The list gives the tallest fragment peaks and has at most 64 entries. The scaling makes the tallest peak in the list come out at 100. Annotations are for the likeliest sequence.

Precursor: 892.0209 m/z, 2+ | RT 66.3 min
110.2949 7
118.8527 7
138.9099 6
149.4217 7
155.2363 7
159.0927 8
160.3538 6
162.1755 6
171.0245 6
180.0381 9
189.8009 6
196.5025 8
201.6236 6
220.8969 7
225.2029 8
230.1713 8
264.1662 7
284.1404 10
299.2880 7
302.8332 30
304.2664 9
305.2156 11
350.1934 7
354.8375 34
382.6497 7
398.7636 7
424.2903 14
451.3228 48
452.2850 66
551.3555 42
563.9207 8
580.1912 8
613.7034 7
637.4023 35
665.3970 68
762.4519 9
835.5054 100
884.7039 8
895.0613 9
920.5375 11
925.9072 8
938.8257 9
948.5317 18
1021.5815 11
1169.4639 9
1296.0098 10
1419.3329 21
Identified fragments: {"y1 +K[TMTpro]": 451.3228, "y2 +W": 637.4023, "y4 +PT": 835.5054, "y5 +W": 1021.5815, "b1 +[TMTpro]-F": 452.2850, "b2 +V": 551.3555, "b3 +N": 665.3970, "b4 +P": 762.4519, "b5 +W": 948.5317, "a1": 424.2903, "a5": 920.5375, "int(PW)": 284.1404, "imm. W": 159.0927, "whole tag": 305.2156}
Proposed peptides:
1) [TMTpro]-FVNPWPTWK[TMTpro], 99%
Monoisotopic mass: 1782.0114 Da | Cleavages seen: 7 of 8 | Source protein: N-acyl-phosphatidylethanolamine-hydrolyzing phospholipase D (Napepld, Q8BH82) | Taxon: Mus musculus | Precursor neutral mass: 1782.027 Da

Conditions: Species sampled: Mus musculus. Conditions of this sample: run type: fraction series; material: white adipose tissue; fraction: basic pH reverse phase fraction 19. Cleavage enzyme: trypsin. The instrument was Q Exactive HF, and the fragmentation method was HCD.